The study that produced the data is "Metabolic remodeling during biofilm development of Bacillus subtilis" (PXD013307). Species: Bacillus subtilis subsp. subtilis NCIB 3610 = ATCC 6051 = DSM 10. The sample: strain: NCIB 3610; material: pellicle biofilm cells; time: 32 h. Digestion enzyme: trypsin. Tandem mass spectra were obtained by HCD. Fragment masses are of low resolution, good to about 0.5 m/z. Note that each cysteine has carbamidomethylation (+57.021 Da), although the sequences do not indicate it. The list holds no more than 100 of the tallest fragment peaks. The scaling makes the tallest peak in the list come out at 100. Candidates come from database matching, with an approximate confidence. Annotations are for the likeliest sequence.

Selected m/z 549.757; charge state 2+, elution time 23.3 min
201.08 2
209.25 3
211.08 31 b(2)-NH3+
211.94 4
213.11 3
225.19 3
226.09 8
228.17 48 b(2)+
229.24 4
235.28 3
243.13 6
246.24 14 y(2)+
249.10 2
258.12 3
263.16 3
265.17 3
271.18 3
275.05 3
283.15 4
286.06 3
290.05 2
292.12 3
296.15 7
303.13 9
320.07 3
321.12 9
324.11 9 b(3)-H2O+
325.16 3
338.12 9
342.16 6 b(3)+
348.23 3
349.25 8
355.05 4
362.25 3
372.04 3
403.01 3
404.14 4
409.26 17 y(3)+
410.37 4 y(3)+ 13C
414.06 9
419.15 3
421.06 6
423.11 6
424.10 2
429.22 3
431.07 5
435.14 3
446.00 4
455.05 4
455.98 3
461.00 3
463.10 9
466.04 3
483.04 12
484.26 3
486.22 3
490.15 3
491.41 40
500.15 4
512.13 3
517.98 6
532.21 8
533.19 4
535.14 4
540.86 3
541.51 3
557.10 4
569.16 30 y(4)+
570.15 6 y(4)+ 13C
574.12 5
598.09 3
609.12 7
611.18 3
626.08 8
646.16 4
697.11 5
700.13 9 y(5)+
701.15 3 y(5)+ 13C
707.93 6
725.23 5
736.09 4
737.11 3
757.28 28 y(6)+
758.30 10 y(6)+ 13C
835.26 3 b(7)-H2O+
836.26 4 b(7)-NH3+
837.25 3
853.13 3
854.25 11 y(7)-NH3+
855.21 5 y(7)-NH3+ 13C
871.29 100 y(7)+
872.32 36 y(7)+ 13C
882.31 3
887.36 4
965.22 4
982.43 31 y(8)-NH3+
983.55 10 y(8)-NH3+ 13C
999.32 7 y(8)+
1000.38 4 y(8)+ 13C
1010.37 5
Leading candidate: VQNGMCYVK
Assignment confidence: 99%
Modified residues: only the fixed ones; Molecular formula: C46H75N13O14S2; Theoretical neutral mass: 1097.4998 Da; Intensity explained: 54%; Backbone bonds with an ion: 7 of 8; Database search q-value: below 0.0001; Protein match: Transcriptional regulator (zpcD, S5DW39); Protein positions: 73-81; Observed mass: 1097.499 Da